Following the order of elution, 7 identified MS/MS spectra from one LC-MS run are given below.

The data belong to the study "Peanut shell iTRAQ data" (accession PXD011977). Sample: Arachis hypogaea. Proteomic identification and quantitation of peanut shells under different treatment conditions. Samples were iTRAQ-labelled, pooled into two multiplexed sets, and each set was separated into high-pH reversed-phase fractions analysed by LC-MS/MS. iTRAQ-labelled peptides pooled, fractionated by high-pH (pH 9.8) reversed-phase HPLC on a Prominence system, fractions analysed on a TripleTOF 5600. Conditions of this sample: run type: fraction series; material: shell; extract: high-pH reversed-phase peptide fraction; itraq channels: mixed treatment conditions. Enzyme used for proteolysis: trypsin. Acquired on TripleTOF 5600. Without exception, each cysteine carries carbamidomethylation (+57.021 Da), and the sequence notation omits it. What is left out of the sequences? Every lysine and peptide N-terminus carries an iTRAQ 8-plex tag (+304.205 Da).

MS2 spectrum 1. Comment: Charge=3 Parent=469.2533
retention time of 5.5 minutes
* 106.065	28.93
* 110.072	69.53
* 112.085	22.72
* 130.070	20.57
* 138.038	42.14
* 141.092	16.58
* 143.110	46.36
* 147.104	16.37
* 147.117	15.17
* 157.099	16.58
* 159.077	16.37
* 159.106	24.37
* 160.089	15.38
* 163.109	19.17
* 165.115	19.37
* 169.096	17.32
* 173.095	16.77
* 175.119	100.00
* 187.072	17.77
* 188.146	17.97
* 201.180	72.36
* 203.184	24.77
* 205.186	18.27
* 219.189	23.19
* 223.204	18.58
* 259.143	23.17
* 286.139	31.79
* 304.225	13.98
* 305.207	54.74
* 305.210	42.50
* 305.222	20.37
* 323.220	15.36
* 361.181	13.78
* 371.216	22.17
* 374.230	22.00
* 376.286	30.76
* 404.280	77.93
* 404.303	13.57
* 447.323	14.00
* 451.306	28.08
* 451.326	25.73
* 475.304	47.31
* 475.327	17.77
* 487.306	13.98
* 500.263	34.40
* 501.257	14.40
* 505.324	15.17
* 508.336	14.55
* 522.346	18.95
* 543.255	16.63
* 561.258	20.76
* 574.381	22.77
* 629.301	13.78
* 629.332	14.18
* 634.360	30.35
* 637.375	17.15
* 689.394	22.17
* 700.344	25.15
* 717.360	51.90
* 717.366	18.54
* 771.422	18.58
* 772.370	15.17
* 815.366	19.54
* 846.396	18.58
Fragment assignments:
* 175.12 = y1
* 404.28 = b1
* 305.21 = whole tag
* 500.26 = y4-NH3
* 286.14 = int. AVD
* 376.29 = a1
* 700.34 = y6-NH3
* 259.14 = y4++
* 574.38 = b3
* 371.22 = y3-NH3
* 815.37 = y7-NH3
* 717.37 = y6
* 475.33 = b2
* 447.32 = a2
* 629.30 = y5-NH3
Sequences that fit:
1. VAVDAEEGRR - 99%
Calculated mass: 1404.7628 Da | Stretches of unproven order: A5-E6, E7-R9

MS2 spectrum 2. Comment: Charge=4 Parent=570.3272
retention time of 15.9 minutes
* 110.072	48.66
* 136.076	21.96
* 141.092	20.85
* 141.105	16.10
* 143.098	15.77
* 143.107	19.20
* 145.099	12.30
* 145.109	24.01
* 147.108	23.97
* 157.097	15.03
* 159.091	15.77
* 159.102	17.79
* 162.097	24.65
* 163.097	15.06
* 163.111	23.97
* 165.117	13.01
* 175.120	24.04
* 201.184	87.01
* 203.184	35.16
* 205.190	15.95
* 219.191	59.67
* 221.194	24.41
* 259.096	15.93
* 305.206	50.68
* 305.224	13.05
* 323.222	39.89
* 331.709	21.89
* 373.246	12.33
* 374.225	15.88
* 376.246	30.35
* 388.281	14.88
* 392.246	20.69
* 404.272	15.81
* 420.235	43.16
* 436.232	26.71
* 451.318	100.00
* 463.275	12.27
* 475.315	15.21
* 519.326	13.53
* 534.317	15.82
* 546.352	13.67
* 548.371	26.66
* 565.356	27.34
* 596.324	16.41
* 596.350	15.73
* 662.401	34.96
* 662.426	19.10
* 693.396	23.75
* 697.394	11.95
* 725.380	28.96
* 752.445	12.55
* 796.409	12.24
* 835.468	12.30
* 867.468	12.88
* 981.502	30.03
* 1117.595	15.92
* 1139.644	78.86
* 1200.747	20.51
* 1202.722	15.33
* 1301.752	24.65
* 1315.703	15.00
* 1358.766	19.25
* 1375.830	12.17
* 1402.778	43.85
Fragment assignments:
* 451.32 = y1
* 1402.78 = b10
* 420.24 = b1
* 662.40 = y3
* 565.36 = y2
* 1301.75 = b9
* 693.40 = b10-NH3++
* 331.71 = y3++
* 392.25 = a1
* 1117.60 = b7
Sequences that fit:
1. DITERPTIATLTPNK - 99%
Calculated mass: 2277.3154 Da | Stretches of unproven order: I2-T7, I8-A9, L11-T12

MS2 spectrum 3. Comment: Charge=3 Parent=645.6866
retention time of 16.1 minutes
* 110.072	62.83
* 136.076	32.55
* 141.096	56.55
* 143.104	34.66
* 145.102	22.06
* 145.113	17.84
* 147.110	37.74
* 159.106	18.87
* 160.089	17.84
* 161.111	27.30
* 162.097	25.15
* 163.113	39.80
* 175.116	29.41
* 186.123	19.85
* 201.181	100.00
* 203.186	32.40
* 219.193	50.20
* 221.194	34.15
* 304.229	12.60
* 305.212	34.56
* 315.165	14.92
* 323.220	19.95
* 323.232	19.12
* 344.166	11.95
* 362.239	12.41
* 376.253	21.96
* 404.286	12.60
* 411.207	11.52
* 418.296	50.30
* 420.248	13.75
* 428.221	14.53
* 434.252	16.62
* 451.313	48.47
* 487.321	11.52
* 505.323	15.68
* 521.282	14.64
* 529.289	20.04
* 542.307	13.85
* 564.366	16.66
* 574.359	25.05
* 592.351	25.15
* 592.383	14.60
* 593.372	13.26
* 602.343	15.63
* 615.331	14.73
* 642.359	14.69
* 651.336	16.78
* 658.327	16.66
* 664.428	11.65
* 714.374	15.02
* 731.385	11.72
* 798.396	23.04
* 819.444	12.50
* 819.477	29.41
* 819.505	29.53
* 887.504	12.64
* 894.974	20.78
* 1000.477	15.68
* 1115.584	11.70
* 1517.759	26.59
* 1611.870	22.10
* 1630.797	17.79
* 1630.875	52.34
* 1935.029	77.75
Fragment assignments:
* 1935.03 = prec
* 418.30 = b1
* 175.12 = y1
* 819.48 = b5
* 1517.76 = y13
* 592.35 = b3
* 529.29 = y4-NH3
* 564.37 = a3
* 658.33 = y5-NH3
* 505.32 = b2
* 1000.48 = y8-NH3
* 487.32 = b2-H2O
Sequences that fit:
1. LSSINVENVETNRR - 90%
Calculated mass: 1934.0488 Da | Source protein: Fructose-bisphosphate aldolase (Ahy_A07g032979, T2B9M0) | Stretches of unproven order: I4-N5, V6-R13

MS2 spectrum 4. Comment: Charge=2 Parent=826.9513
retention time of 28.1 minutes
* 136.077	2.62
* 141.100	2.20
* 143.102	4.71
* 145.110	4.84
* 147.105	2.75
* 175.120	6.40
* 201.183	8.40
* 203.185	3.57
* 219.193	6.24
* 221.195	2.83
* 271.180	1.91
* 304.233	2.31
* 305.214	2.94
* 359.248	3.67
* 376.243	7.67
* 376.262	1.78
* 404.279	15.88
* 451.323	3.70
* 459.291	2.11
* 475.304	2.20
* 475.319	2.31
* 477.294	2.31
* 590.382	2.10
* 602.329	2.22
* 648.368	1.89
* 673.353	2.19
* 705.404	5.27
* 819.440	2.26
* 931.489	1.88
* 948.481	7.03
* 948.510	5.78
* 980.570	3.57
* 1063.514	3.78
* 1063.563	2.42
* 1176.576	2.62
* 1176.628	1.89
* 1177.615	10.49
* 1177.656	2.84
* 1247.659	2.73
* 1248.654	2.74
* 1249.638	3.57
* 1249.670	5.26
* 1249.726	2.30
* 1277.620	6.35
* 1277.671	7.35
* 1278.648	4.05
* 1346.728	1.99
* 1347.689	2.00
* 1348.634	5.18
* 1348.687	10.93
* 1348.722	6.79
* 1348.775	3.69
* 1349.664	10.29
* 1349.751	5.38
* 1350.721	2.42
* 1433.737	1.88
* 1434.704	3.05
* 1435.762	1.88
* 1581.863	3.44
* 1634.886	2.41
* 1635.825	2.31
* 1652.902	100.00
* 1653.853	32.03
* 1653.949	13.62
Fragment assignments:
* 1348.69 = b10-NH3
* 376.24 = b1
* 1277.67 = y11
* 948.48 = y8
* 175.12 = y1
* 1277.62 = b9-NH3
* 705.40 = b4
* 1063.51 = y9
* 305.21 = whole tag
* 477.29 = b2
* 602.33 = y5
* 673.35 = y6
* 459.29 = b2-H2O
* 590.38 = b3
* 1347.69 = b10-H2O
* 271.18 = y2-NH3
Sequences that fit:
1. ATIDQFANEALR - 99%
Calculated mass: 1651.8836 Da | Source protein: Calcium-transporting ATPase (Ahy_Scaffold1g106997, A0A444WU16) | Stretches of unproven order: Q5-F6, N8-L11

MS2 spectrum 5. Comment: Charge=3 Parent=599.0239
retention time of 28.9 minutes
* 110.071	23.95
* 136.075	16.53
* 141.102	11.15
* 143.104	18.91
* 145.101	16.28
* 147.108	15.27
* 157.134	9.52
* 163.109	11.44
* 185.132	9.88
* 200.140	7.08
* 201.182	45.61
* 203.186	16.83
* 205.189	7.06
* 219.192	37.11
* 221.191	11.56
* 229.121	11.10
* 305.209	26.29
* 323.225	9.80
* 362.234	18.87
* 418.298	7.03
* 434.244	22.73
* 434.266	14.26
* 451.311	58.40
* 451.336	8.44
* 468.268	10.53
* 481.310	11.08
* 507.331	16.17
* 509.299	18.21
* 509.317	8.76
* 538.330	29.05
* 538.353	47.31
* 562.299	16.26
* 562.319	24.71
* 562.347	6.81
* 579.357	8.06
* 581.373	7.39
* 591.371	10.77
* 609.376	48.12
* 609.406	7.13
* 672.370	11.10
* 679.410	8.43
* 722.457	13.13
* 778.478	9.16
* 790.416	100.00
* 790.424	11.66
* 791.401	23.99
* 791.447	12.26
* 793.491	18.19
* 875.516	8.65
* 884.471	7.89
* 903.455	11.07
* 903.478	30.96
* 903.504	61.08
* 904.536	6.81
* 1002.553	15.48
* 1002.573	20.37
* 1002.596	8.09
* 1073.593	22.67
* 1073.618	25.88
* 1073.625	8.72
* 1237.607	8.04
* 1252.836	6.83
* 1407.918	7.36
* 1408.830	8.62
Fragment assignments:
* 903.50 = b5
* 451.31 = y1
* 609.38 = y3
* 538.35 = y2
* 305.21 = whole tag
* 1073.62 = b7
* 562.32 = b2
* 1002.57 = b6
* 790.42 = b4
* 591.37 = y3-H2O
* 875.52 = a5
Sequences that fit:
1. EQIDLVALASK - 99%
Calculated mass: 1794.0712 Da | Source protein: TIP41-like protein (Ahy_B09g099986, A0A444XWF1) | Stretches of unproven order: E1-Q2, I3-D4

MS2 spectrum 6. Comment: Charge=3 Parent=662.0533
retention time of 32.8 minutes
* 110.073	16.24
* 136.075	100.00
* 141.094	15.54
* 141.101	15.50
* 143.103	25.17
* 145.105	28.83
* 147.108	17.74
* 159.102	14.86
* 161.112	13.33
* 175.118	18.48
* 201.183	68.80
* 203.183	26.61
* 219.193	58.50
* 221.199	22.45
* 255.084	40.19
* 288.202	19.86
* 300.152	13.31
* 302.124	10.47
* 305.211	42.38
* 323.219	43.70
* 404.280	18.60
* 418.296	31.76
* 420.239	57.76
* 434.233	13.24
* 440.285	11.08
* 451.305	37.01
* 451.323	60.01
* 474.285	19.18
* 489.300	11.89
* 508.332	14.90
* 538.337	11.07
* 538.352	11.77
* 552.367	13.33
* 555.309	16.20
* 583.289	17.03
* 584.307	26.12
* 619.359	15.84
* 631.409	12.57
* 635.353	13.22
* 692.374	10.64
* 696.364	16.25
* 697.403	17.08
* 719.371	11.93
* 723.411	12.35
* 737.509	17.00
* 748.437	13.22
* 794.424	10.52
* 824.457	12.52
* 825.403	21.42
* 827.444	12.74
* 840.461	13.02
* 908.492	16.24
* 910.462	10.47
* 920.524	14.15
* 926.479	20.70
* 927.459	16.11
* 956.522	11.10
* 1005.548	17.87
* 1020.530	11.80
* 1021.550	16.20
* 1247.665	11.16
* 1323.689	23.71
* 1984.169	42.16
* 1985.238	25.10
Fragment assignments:
* 305.21 = whole tag
* 1984.17 = prec
* 288.20 = y2
* 175.12 = y1
* 1005.55 = y8
* 737.51 = b1
* 635.35 = y5
* 748.44 = y6
* 840.46 = b9-NH3++
* 1247.67 = y10
Sequences that fit:
1. KLEEQLFAEIR - 90%
Calculated mass: 1983.1614 Da | Stretches of unproven order: L2-E3, E4-Q5, F7-E9

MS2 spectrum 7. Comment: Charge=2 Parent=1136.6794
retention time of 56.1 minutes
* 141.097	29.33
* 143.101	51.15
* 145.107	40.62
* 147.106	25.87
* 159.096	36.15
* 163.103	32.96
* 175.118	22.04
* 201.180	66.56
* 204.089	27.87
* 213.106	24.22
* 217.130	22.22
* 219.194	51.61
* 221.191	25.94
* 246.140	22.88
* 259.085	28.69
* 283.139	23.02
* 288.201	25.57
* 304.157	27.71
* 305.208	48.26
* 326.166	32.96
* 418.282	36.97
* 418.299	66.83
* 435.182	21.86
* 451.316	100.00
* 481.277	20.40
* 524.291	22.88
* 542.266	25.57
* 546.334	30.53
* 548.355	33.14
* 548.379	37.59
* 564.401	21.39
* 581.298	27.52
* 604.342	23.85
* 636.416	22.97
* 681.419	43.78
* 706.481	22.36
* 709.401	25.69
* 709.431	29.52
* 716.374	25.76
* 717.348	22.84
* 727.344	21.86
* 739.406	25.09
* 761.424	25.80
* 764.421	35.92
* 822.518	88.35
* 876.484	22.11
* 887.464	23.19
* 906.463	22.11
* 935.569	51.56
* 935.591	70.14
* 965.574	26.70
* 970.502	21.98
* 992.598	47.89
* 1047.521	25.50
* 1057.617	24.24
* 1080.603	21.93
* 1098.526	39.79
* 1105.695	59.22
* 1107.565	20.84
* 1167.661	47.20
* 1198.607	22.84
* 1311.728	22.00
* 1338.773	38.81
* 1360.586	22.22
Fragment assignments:
* 451.32 = y1
* 822.52 = b4
* 935.59 = b5
* 418.30 = b1
* 1105.70 = b7
* 992.60 = b6
* 1167.66 = y9
* 681.42 = a3
* 709.43 = b3
* 965.57 = y7
* 706.48 = y4
* 1080.60 = y8
* 564.40 = y2
Sequences that fit:
1. LQYLLGISDSTAAALK - 99%
Calculated mass: 2271.3300 Da | Stretches of unproven order: Q2-Y3, S10-A12